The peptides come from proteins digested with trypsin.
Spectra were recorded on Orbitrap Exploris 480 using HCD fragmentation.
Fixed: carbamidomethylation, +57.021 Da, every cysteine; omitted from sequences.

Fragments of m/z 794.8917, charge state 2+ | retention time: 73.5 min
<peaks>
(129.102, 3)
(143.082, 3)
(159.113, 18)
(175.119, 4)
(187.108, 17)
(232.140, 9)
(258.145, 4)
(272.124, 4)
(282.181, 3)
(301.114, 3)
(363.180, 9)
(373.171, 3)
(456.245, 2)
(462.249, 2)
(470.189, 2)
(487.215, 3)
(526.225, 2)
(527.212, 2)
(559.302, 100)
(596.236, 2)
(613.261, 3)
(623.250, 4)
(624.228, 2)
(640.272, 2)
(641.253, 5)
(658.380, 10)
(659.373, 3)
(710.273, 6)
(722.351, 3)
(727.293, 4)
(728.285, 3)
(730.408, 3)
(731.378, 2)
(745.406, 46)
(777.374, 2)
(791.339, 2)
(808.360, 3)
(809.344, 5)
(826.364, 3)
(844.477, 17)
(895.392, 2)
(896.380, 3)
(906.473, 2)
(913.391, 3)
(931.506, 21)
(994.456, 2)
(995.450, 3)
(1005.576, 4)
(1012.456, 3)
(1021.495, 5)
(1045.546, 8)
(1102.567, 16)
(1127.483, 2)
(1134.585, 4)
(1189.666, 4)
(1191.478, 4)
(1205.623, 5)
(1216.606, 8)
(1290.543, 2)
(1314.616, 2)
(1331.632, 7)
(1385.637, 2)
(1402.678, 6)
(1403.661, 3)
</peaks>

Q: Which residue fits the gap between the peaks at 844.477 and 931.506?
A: The difference is 87.029, which corresponds to serine (S), residue mass 87.032.

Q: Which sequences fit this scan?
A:
1) SVADNGNSVSVPVMGR [0.99]

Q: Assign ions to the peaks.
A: y5 = 559.302, y7 = 745.406, y9 = 931.506, a2 = 159.113, b2 = 187.108, y8 = 844.477, y11 = 1102.567, y2 = 232.140, y3 = 363.180, y12 = 1216.606, y10 = 1045.546, y13 = 1331.632, y14 = 1402.678, b7-NH3 = 641.253, b3 = 258.145, y1 = 175.119, b8-H2O = 727.293, b8-NH3 = 728.285, b9-H2O = 826.364, b10-H2O = 913.391, int(ADN) = 301.114, b4 = 373.171, b5 = 487.215, y4 = 462.249, b6-NH3 = 527.212, y13-NH3 = 1314.616, b7-H2O = 640.272, b5-NH3 = 470.189, b6-H2O = 526.225, y14-NH3 = 1385.637

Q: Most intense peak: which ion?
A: Identity of m/z 559.302: y5 - the last 5 residues (PVMGR), charge 1+.